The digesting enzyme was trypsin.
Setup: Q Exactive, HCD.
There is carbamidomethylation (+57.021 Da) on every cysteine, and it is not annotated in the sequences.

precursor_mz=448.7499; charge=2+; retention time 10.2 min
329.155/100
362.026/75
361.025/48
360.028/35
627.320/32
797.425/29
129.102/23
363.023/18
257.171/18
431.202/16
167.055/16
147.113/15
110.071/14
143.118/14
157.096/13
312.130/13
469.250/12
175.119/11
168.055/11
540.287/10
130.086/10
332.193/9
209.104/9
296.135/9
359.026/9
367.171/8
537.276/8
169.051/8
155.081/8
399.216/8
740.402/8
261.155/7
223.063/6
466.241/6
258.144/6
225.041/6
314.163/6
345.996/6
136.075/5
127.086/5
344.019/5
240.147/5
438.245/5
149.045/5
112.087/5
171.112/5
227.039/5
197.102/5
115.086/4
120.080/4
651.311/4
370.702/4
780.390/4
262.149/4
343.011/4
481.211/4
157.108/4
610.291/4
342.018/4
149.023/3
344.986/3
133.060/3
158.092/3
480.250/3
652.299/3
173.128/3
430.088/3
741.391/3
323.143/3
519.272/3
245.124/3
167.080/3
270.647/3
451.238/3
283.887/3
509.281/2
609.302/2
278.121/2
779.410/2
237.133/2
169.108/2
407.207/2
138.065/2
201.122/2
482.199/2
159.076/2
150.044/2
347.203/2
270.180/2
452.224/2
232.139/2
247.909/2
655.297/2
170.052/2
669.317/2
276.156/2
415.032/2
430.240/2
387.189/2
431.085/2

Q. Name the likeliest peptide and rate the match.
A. VGLSAHANK
Match confidence: 0.99
Other possibilities: nothing close

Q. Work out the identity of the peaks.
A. y1 = 147.113; y2 = 261.155; y3 = 332.193; y4 = 469.250; y5 = 540.287; y5^2 = 270.647; y6 = 627.320; y6^2 = 314.163; y7 = 740.402; y7^2 = 370.702; y8 = 797.425; y8^2 = 399.216; b2 = 157.096; b3 = 270.180; y1-17 = 130.086; y4-18 = 451.238; y4-17 = 452.224; y6-17 = 610.291; y8-18 = 779.410; a2 = 129.102; int GLS = 258.144; int SAH = 296.135; int HAN = 323.143; int SAHA = 367.171; immonium H = 110.071

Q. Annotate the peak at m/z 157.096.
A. For m/z 157.096, the assignment is b2: the first 2 residues (VG), charge 1+.

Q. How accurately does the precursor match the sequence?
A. The calculated m/z comes out at 448.7511, for an error of -2.6 ppm.

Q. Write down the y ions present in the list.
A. y1, y2, y3, y4, y5, y6, y7 and y8.

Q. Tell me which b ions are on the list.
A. b2 and b3.